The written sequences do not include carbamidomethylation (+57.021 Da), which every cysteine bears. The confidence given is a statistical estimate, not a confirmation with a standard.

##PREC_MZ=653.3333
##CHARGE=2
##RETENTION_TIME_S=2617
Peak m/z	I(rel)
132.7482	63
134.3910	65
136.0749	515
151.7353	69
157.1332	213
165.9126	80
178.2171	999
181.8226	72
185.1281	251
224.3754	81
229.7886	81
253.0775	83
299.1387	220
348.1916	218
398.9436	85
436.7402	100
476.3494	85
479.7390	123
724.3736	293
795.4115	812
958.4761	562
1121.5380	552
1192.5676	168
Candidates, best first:
* IAYYASK[GG]GYR: near certain, 99%
PTMs: a diglycine remnant of ubiquitin on K7 | Molecular formula: C60H88N16O17 | Precursor mass error: +0.5 ppm | From protein: Transmembrane protein 230 (TMEM230, Q96A57) | Position in protein: 99-108 | Organism: Homo sapiens
Interpreted peaks:
- 724.3736: y5
- 795.4115: y6
- 958.4761: y7
- 479.7390: y7^2+
- 1121.5380: y8
- 1192.5676: y9
- 185.1281: b2
- 348.1916: b3
- 157.1332: a2
- 136.0749: immonium Y

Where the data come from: The sample comes from Homo sapiens. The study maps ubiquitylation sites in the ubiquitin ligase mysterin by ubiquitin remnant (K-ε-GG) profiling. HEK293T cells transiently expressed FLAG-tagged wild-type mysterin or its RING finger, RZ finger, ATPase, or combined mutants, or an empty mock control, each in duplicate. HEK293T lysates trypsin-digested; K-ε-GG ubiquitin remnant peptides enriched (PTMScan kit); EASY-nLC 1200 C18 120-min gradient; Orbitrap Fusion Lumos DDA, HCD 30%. Enzymatic digestion was performed using trypsin. MS instrument: Orbitrap Fusion Lumos | fragmentation: HCD.